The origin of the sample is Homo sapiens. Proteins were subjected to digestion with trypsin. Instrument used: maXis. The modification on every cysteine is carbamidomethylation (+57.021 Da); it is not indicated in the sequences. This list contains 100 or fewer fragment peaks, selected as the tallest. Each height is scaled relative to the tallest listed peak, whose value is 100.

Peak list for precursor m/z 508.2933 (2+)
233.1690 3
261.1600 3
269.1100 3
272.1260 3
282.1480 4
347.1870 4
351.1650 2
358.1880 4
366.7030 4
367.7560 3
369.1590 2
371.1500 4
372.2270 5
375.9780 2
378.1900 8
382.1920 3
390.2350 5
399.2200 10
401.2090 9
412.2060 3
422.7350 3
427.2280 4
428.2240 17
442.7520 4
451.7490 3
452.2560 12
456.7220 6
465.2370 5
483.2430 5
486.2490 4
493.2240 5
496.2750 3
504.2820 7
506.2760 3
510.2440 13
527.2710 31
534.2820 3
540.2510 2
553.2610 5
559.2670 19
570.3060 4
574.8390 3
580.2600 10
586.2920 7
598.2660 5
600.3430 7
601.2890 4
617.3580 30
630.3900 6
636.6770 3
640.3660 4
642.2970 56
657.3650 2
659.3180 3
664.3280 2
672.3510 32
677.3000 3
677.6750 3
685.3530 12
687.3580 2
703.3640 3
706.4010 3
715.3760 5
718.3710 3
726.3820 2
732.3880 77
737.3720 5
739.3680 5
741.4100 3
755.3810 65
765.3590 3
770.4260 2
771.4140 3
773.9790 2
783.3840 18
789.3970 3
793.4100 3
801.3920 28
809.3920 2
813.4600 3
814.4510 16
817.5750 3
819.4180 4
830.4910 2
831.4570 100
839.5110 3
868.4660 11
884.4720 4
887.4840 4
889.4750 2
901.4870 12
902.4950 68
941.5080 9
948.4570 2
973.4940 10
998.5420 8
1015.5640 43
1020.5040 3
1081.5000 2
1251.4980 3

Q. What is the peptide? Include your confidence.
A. {"IAVDINKDK": "very high"}

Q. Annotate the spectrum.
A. 358.1880 -> y6-NH3++, 366.7030 -> y6++, 372.2270 -> y3-H2O, 390.2350 -> y3, 399.2200 -> b4, 442.7520 -> y8-H2O++, 451.7490 -> y8++, 504.2820 -> y4, 600.3430 -> y5-NH3, 617.3580 -> y5, 715.3760 -> y6-NH3, 732.3880 -> y6, 813.4600 -> y7-H2O, 831.4570 -> y7, 884.4720 -> y8-H2O, 902.4950 -> y8

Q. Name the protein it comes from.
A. Alcohol dehydrogenase 1A (ADH1A, P07327), residues 221 to 229; number of other genes with the same peptide: 2.